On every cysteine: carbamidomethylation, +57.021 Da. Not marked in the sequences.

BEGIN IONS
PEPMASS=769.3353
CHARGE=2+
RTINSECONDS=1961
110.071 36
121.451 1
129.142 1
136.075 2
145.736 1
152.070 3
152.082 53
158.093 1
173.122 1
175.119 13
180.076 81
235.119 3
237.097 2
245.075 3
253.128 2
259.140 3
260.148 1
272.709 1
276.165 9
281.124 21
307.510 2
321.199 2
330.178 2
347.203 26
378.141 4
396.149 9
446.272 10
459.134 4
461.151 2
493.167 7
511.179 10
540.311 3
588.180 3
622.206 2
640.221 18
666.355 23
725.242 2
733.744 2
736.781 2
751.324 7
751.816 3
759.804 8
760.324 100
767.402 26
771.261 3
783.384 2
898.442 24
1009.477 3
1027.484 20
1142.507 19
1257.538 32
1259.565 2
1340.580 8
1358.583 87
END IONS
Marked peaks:
* 175.119 = y1
* 276.165 = y2
* 347.203 = y3
* 446.272 = y4
* 666.355 = y6
* 767.402 = y7
* 898.442 = y8
* 1027.484 = y9
* 1142.507 = y10
* 1257.538 = y11
* 1358.583 = y12
* 180.076 = b1
* 281.124 = b2
* 396.149 = b3
* 511.179 = b4
* 640.221 = b5
* 771.261 = b6
* 158.093 = y1-17
* 259.140 = y2-17
* 330.178 = y3-17
* 1009.477 = y9-18
* 1340.580 = y12-18
* 378.141 = b3-18
* 493.167 = b4-18
* 622.206 = b5-18
* 152.082 = a1
* 253.128 = a2
* 760.324 = precursor-18^2
* 245.075 = internal DE
* 461.151 = internal TDDE
* 110.071 = imm H
* 136.075 = imm Y
Candidates:
#1 [Acetyl]-HTDDEMTGYVATR, probability 99%
PTMs: acetylation on the N-terminus
Error: +3.0 ppm
Share of listed intensity explained: 92%
Bonds covered: 11 of 12
Source protein: Mitogen-activated protein kinase 14 (MAPK14, Q16539)
Taxon: Homo sapiens
Observed mass: 1536.656 Da
Order not shown by the fragments: G8-Y9

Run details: Organism(s): Homo sapiens. Proteins were proteolysed with trypsin. Fragmentation was carried out by HCD.